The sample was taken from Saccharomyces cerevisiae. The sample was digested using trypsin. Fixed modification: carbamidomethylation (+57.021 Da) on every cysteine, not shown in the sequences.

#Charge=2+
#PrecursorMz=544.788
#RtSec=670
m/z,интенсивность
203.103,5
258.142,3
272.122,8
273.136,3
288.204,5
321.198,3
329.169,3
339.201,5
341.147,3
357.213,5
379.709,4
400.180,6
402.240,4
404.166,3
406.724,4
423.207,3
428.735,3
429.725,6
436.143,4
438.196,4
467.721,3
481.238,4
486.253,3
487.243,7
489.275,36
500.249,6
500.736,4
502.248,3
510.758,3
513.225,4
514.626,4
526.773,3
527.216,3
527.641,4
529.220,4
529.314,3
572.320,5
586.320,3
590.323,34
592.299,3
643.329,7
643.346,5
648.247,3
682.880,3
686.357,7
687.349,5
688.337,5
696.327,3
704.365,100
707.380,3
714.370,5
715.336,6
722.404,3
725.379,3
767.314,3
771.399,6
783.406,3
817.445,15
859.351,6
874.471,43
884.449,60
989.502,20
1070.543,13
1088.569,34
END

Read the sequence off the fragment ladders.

The precursor has m/z 544.788 and charge 2+, which gives a neutral mass of 1087.561 Da.

y-ion ladder, read starting at the C-terminus, from H2O plus a proton (19.018):
y2 288.204: +269.186 = perhaps L/I + R (order unknown)
y3 402.240: +114.036 = N
y4 489.275: +87.035 = S
y5 590.323: +101.048 = T
y6 704.365: +114.042 = N
y7 817.445: +113.080 = L/I
y8 874.471: +57.026 = G
y9 989.502: +115.031 = D
Gap between the last y ion and the whole peptide (MH+): 99.07 = V

What the steps support is VDGLNTSN[269.186 Da]; they leave the rest open. Leu and Ile weigh the same, so both are written L.

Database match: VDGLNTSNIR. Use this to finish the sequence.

269.186: IR, 269.185 by calculation
Total: 1087.562 Da calculated, 1087.561 Da from the precursor.

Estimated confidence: 99%
Peak annotations:
m/z 288.204: y2
m/z 402.240: y3
m/z 489.275: y4
m/z 590.323: y5
m/z 704.365: y6
m/z 817.445: y7
m/z 874.471: y8
m/z 989.502: y9
m/z 272.122: b3
m/z 572.320: y5-H2O
m/z 686.357: y6-H2O
m/z 687.349: y6-NH3
m/z 428.735: y8-H2O++
m/z 486.253: y9-H2O++
m/z 481.238: b5-H2O
m/z 1088.569: precursor
m/z 400.180: int. DGLN